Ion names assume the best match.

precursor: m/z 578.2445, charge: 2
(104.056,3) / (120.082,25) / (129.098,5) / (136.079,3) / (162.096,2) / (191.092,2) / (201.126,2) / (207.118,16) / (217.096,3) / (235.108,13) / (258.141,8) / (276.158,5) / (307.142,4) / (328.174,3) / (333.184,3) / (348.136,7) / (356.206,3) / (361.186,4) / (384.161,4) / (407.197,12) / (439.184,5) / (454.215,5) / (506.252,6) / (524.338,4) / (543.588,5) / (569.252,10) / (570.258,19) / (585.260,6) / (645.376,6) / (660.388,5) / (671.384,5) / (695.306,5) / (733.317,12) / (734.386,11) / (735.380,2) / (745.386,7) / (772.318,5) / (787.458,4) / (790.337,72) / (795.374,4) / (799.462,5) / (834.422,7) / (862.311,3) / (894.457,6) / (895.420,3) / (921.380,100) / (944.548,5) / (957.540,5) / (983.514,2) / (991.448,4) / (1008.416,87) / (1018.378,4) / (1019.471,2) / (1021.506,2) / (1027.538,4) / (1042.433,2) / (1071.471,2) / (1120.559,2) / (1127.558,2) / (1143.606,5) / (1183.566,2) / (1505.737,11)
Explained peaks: 276.158 (y2); 407.197 (y3); 570.258 (y4); 733.317 (y5); 790.337 (y6); 921.380 (y7); 1008.416 (y8); 235.108 (b2); 258.141 (y2-H2O); 217.096 (b2-H2O); 348.136 (b3-H2O); 862.311 (b7-H2O); 569.252 (prec-H2O²⁺); 120.082 (immonium F)
Ranking: {"FSMGYYMEK": "99%"}
PTMs: none; Calculated mass: 1154.4777 Da; Error: -2.8 ppm; Explained intensity: 64%; Cleavages seen: 7 of 8; Observed mass: 1154.474 Da

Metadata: Digestion was done with trypsin.